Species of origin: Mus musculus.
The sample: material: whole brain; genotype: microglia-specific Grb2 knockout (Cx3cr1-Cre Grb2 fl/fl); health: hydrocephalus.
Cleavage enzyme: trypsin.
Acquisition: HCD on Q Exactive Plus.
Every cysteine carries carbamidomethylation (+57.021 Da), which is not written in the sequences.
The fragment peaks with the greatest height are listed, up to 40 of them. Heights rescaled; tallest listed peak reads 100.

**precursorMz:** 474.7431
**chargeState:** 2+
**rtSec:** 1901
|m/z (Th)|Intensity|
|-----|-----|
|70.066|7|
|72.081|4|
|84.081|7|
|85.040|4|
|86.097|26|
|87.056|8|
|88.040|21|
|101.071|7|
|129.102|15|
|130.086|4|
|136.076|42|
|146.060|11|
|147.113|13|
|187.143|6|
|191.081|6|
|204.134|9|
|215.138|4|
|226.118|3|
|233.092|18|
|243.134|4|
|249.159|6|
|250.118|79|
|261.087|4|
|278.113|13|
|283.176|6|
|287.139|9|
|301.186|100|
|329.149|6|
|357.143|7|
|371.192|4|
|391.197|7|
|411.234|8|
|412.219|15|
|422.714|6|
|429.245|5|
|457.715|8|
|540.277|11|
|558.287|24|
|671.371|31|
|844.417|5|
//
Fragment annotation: 147.113 (y1 +K), 204.134 (y2 +G), 301.186 (y3 +P), 429.245 (y4 +Q), 558.287 (y5 +E), 671.371 (y6 +L), 278.113 (b2 +NY), 391.197 (b3 +L), 129.102 (y1-18), 130.086 (y1-17), 283.176 (y3-18), 411.234 (y4-18), 412.219 (y4-17), 540.277 (y5-18), 261.087 (b2-17), 87.056 (a1), 250.118 (a2), 215.138 (int LE-28), 226.118 (int QP), 243.134 (int LE), 371.192 (int LEQ), 70.066 (imm(P)), 84.081 (imm(K-17)), 86.097 (imm(L/I)), 101.071 (imm(Q)), 136.076 (imm(Y))
Candidate: NYLEQPGK, 0.99
Modifications: none
Chemical formula: C42H65N11O14
Protein: Sarcoplasmic/endoplasmic reticulum calcium ATPase 2 (Atp2a2, O55143)
Position in protein: 989-996
Residues the ladder does not order: N1-Y2